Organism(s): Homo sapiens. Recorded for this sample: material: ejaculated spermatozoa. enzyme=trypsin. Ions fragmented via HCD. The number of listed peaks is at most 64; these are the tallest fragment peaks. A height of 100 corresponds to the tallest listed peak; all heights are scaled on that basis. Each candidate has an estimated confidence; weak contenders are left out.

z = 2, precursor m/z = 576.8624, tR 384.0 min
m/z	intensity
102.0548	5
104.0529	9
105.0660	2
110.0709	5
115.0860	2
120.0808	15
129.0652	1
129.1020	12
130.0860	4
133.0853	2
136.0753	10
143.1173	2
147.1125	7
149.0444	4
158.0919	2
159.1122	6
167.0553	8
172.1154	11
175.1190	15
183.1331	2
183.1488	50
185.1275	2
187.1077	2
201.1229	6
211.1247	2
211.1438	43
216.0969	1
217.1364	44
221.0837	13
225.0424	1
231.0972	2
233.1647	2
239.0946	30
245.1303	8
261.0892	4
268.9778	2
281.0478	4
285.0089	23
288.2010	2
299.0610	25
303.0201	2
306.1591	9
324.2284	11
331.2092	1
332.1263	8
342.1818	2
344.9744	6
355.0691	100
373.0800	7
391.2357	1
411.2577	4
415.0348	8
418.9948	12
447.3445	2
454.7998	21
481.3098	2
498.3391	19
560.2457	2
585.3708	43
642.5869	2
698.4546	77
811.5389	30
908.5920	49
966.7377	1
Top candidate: MLPLLSPLLR 0.99
Cleavages seen: 7 of 9
Protein's organism: Homo sapiens
Precursor neutral mass: 1151.710 Da
Annotated peaks:
175.1190: y1 +R
288.2010: y2 +L
498.3391: y4 +PL
585.3708: y5 +S
698.4546: y6 +L
811.5389: y7 +L
908.5920: y8 +P
454.7998: y8^2+
245.1303: b2 +ML
342.1818: b3 +P
158.0919: y1-NH3
481.3098: y4-NH3
217.1364: a2
324.2284: internal LPL
411.2577: internal PLLS
104.0529: immonium M